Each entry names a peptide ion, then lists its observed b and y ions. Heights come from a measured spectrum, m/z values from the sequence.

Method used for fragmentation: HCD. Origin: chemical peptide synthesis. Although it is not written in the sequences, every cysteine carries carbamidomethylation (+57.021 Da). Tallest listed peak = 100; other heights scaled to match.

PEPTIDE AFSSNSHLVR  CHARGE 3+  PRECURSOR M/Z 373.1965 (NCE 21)
812.437, 1 <y7>
725.405, 4 <y6>
611.362, 4 <y5>
524.330, 2 <y4>
523.773, 13 <y9^2>
450.238, 100 <y8^2>
406.722, 11 <y7^2>
387.271, 4 <y3>
363.206, 6 <y6^2>
306.185, 2 <y5^2>
274.187, 3 <y2>
262.669, 1 <y4^2>
219.113, 9 <b2>
175.119, 3 <y1>

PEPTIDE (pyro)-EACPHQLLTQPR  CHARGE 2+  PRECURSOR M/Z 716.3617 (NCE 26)
1160.552, 22 <b10>
1089.616, 26 <y9>
992.564, 16 <y8>
931.445, 27 <b8>
855.505, 69 <y7>
818.361, 43 <b7>
727.446, 59 <y6>
705.277, 55 <b6>
625.327, 24 <y10^2>
614.362, 57 <y5>
577.219, 36 <b5>
545.312, 100 <y9^2>
501.278, 54 <y4>
496.785, 22 <y8^2>
400.230, 20 <y3>
343.107, 29 <b3>
272.172, 64 <y2>
175.119, 9 <y1>

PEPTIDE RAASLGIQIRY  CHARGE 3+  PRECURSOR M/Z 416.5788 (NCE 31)
797.463, 2 <b8>
749.430, 19 <y6>
692.409, 8 <y5>
669.404, 10 <b7>
579.325, 73 <y4>
556.320, 100 <b6>
499.299, 10 <b5>
451.266, 32 <y3>
399.235, 5 <b8^2>
386.215, 33 <b4>
338.182, 10 <y2>
299.183, 3 <b3>
290.166, 1 <y4^2>
278.664, 1 <b6^2>
182.081, 25 <y1>

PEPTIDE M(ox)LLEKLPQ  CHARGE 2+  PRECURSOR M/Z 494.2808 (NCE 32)
840.519, 4 <y7>
744.432, 10 <b6>
727.435, 14 <y6>
631.348, 4 <b5>
614.351, 13 <y5>
503.253, 4 <b4>
485.308, 17 <y4>
374.211, 17 <b3>
357.213, 9 <y3>
261.127, 18 <b2>
244.129, 100 <y2>
147.076, 12 <y1>

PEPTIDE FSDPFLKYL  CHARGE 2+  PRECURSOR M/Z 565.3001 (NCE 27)
998.498, 13 <b8>
982.524, 27 <y8>
895.492, 31 <y7>
835.435, 5 <b7>
780.465, 100 <y6>
707.340, 21 <b6>
683.413, 15 <y5>
594.256, 7 <b5>
536.344, 15 <y4>
499.753, 3 <b8^2>
448.250, 16 <y7^2>
447.187, 6 <b4>
423.260, 35 <y3>
390.736, 44 <y6^2>
350.135, 32 <b3>
342.210, 2 <y5^2>
295.165, 23 <y2>
235.108, 33 <b2>
132.102, 15 <y1>

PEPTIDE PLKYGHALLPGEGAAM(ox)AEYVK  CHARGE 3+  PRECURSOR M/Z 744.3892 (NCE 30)
1351.656, 3 <y13>
1238.572, 61 <y12>
1141.519, 18 <y11>
1084.498, 4 <y10>
1067.554, 5 <y20^2>
1011.012, 8 <y19^2>
993.588, 61 <b9>
955.455, 21 <y9>
911.961, 3 <b18^2>
898.434, 4 <y8>
880.504, 16 <b8>
847.440, 3 <b17^2>
827.397, 11 <y7>
767.420, 9 <b7>
756.360, 7 <y6>
696.383, 4 <b6>
676.332, 9 <y13^2>
667.367, 6 <b13^2>
638.856, 6 <b12^2>
619.790, 100 <y12^2>
609.324, 6 <y5>
574.335, 3 <b11^2>
545.824, 2 <b10^2>
538.287, 3 <y4>
497.298, 61 <b9^2>
440.756, 47 <b8^2>
414.202, 3 <y7^2>
409.245, 7 <y3>
384.214, 15 <b7^2>
339.239, 3 <b3>
246.181, 5 <y2>
211.144, 14 <b2>
147.113, 17 <y1>

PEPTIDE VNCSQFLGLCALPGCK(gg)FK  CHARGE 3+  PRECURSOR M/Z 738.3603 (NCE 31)
1364.681, 4 <y11>
1250.566, 2 <b11>
1194.576, 8 <y9>
1034.545, 7 <y8>
1019.498, 5 <b9>
963.508, 8 <y7>
906.414, 8 <b8>
850.424, 100 <y6>
849.392, 5 <b7>
753.371, 8 <y5>
739.386, 5 <y12^2>
736.308, 4 <b6>
696.350, 4 <y4>
597.792, 1 <y9^2>
589.240, 3 <b5>
536.319, 3 <y3>
482.258, 3 <y7^2>
461.181, 2 <b4>
425.716, 25 <y6^2>
374.149, 3 <b3>
294.181, 2 <y2>
214.119, 5 <b2>
147.113, 4 <y1>

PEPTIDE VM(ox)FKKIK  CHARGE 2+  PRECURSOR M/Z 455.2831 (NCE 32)
810.491, 36 <y6>
763.453, 15 <b6>
663.455, 100 <y5>
650.369, 17 <b5>
516.387, 30 <y4>
405.749, 66 <y6^2>
394.180, 18 <b3>
388.292, 43 <y3>
260.197, 21 <y2>
247.111, 32 <b2>
147.113, 69 <y1>

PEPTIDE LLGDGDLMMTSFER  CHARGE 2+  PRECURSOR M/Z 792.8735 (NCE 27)
1471.656, 5 <y13>
1358.572, 100 <y12>
1301.550, 14 <y11>
1186.523, 30 <y10>
1129.502, 12 <y9>
1014.475, 29 <y8>
946.437, 1 <b9>
901.391, 57 <y7>
815.397, 5 <b8>
770.350, 50 <y6>
736.331, 21 <y13^2>
684.356, 6 <b7>
679.789, 10 <y12^2>
639.310, 30 <y5>
571.272, 10 <b6>
538.262, 15 <y4>
456.245, 1 <b5>
451.230, 6 <y3>
399.224, 10 <b4>
304.162, 3 <y2>
284.197, 7 <b3>
227.175, 30 <b2>
175.119, 6 <y1>

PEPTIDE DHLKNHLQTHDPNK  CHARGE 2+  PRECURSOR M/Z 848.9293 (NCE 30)
1339.650, 40 <b11>
1331.682, 13 <y11>
1224.623, 13 <b10>
1203.587, 19 <y10>
1089.544, 6 <y9>
986.517, 6 <b8>
858.458, 9 <b7>
839.401, 4 <y7>
791.416, 32 <y13^2>
775.877, 6 <b13^2>
745.374, 6 <b6>
722.886, 13 <y12^2>
711.342, 11 <y6>
670.329, 13 <b11^2>
608.315, 6 <b5>
473.235, 17 <y4>
366.177, 30 <b3>
358.208, 100 <y3>
261.156, 6 <y2>
253.093, 38 <b2>

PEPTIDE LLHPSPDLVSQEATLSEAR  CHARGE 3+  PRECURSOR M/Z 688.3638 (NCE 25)
1187.642, 11 <b11>
1091.533, 47 <y10>
1059.583, 16 <b10>
1004.501, 24 <y9>
975.500, 18 <y18^2>
972.551, 89 <b9>
876.442, 100 <y8>
873.483, 89 <b8>
850.429, 5 <y16^2>
844.946, 5 <b16^2>
801.430, 3 <b15^2>
760.399, 21 <b7>
747.400, 95 <y7>
744.888, 11 <b14^2>
694.364, 18 <b13^2>
676.362, 92 <y6>
658.846, 39 <b12^2>
594.325, 11 <b11^2>
575.315, 45 <y5>
548.319, 3 <b5>
546.270, 16 <y10^2>
530.295, 18 <b10^2>
502.754, 8 <y9^2>
486.779, 29 <b9^2>
462.231, 66 <y4>
437.245, 16 <b8^2>
375.199, 13 <y3>
364.234, 16 <b3>
246.156, 18 <y2>
175.119, 8 <y1>

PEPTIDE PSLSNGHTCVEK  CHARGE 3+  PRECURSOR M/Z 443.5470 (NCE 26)
1031.458, 17 <y9>
944.425, 6 <y8>
830.383, 9 <y7>
773.361, 6 <y6>
636.302, 23 <y5>
616.290, 100 <y11^2>
591.764, 8 <b11^2>
572.774, 42 <y10^2>
556.273, 3 <b6>
535.254, 10 <y4>
527.243, 8 <b10^2>
516.232, 36 <y9^2>
477.709, 13 <b9^2>
472.716, 10 <y8^2>
415.695, 6 <y7^2>
397.693, 2 <b8^2>
387.184, 7 <y6^2>
347.169, 8 <b7^2>
298.176, 1 <b3>
276.155, 8 <y2>
185.092, 22 <b2>
147.113, 22 <y1>

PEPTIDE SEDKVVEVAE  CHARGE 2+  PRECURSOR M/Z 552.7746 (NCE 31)
957.489, 10 <b9>
888.467, 4 <y8>
886.452, 29 <b8>
787.383, 44 <b7>
658.341, 16 <b6>
645.345, 1 <y6>
559.272, 16 <b5>
460.204, 4 <b4>
447.209, 2 <y4>
443.729, 4 <b8^2>
394.195, 10 <b7^2>
332.109, 2 <b3>
318.166, 4 <y3>
219.098, 70 <y2>
217.082, 8 <b2>
148.060, 100 <y1>

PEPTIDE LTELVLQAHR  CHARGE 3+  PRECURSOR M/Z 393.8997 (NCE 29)
836.510, 28 <y7>
723.426, 54 <y6>
624.358, 100 <y5>
556.334, 3 <b5>
533.804, 7 <y9^2>
511.274, 71 <y4>
483.280, 6 <y8^2>
457.266, 5 <b4>
418.759, 12 <y7^2>
383.215, 46 <y3>
362.217, 13 <y6^2>
344.182, 32 <b3>
312.682, 16 <y5^2>
312.178, 15 <y2>
256.140, 3 <y4^2>
215.139, 47 <b2>
175.119, 27 <y1>